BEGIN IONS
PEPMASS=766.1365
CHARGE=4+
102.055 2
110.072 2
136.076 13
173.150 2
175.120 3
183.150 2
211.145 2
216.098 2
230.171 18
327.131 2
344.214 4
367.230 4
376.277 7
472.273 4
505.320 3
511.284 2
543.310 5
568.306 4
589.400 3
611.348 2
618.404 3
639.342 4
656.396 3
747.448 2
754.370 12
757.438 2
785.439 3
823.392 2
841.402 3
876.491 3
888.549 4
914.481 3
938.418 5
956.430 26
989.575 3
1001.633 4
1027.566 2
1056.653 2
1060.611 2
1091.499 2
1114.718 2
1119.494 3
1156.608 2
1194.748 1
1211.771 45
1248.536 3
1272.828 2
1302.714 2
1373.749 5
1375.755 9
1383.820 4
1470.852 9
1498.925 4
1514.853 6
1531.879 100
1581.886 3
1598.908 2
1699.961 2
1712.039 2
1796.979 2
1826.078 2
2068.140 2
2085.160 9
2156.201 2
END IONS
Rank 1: (+229.16)-HGSGADSDYENTQSGDPLLGLEGK(+229.16)R (confidence 0.99)
Modified residues: a TMT 6/10/11-plex tag on the N-terminus and a TMT 6/10/11-plex tag on K24 | Elemental formula: C123[13C]8H207N35[15N]2O47 | Calculated monoisotopic mass: 3060.5154 Da | Share of listed intensity explained: 49% | Backbone bonds with an ion: 19 of 24 | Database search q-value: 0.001 | Protein match: ARF GTPase-activating protein GIT1 (GIT1, Q9Y2X7) | Order not fixed by the main ion series: G2-S3, G15-D16, G20-E22, G23-K24
Annotation: y9 = 1211.771, b8 = 956.430, intact tag = 230.171, immonium Y = 136.076, b6 = 754.370, y12 = 1470.852, b8-H2O = 938.418, b5 = 639.342, y6 = 888.549, y11 = 1383.820, b1 = 367.230, b4 = 568.306, y7 = 1001.633, b10 = 1248.536, y1 = 175.120, y3 = 589.400, y13-NH3 = 1581.886, b9 = 1119.494, b7 = 841.402, immonium E = 102.055, y13 = 1598.908, b3 = 511.284, internal PL-CO = 183.150, internal NT = 216.098, a9 = 1091.499, immonium H = 110.072, a5 = 611.348, internal PL = 211.145, y14 = 1699.961, b7-H2O = 823.392, y15-NH3 = 1796.979, y8 = 1114.718, y9-NH3 = 1194.748

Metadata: This sample is of Homo sapiens origin. Sample conditions: strain: iPSC line with NKX2-1 GFP and SFTPC tdTomato reporters; material: iPSC-derived alveolar epithelial type 2 cells; genotype: doxycycline-inducible KRAS G12D in AAVS1; extract: whole proteome; tmt mix: doxycycline vs vehicle. Digestion: trypsin. The instrument in this experiment was Q Exactive HF-X. Note that fragments of known charge are reported as if singly charged.